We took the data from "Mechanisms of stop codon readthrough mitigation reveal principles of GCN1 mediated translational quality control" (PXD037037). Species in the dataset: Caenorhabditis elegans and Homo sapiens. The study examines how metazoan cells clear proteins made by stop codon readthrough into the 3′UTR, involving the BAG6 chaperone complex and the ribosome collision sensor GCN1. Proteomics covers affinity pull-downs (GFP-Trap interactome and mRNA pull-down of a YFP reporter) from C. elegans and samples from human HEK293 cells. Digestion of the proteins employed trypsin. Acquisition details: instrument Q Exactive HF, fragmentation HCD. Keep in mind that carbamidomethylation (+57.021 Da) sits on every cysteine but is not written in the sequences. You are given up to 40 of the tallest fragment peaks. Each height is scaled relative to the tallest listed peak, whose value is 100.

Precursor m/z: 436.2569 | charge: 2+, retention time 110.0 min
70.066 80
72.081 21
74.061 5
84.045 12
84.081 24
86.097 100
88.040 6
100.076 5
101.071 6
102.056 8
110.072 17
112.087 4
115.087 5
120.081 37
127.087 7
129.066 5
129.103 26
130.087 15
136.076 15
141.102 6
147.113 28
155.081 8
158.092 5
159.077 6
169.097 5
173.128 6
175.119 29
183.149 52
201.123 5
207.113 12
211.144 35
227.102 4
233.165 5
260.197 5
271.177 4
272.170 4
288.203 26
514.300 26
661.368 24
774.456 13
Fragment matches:
mz,ion
175.119,y_1
288.203,y_2
514.300,y_4
661.368,y_5
774.456,y_6
211.144,b_2
158.092,y_1-17
271.177,y_2-17
183.149,a_2
227.102,PE internal
70.066,immonium P
84.045,immonium E-18
86.097,immonium L/I
102.056,immonium E
112.087,immonium R-17
120.081,immonium F
Peptide: PLFPELR 98%
Molecular formula: C42H66N10O10
Calculated mass: 870.4963 Da
Mass error: +3.3 ppm
Explained intensity: 65%
Backbone bonds with an ion: 5 of 6
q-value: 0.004
From protein: PH domain-containing protein (CELE_F22G12.5, A0A0K3AR51)
Protein positions: 626-632
Neutral mass: 870.499 Da
Residues whose order the peaks leave open: P4-E5